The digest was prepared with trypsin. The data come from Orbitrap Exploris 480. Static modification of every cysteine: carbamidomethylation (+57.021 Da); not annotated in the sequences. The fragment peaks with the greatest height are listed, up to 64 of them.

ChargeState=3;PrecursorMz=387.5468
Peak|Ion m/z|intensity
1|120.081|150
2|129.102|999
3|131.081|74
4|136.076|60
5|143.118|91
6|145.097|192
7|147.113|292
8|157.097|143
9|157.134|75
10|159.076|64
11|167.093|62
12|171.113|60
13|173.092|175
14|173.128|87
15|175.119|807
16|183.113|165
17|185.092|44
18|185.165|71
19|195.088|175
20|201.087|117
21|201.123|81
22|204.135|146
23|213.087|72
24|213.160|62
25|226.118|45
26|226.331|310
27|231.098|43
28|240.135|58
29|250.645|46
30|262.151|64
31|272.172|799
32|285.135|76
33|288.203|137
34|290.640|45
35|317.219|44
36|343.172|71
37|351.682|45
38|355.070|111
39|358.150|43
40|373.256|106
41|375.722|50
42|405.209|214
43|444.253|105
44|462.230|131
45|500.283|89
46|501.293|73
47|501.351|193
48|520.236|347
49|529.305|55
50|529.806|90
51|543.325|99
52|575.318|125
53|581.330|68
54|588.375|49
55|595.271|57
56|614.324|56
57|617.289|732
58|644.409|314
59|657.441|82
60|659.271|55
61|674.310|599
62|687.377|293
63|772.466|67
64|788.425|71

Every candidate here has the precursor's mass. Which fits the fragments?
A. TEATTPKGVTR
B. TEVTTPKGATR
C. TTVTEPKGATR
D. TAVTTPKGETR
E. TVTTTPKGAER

Candidate D.

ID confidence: 99%
Peak labels:
145.097,a2
173.092,b2
175.119,y1
405.209,y3
462.230,y4
687.377,y6
788.425,y7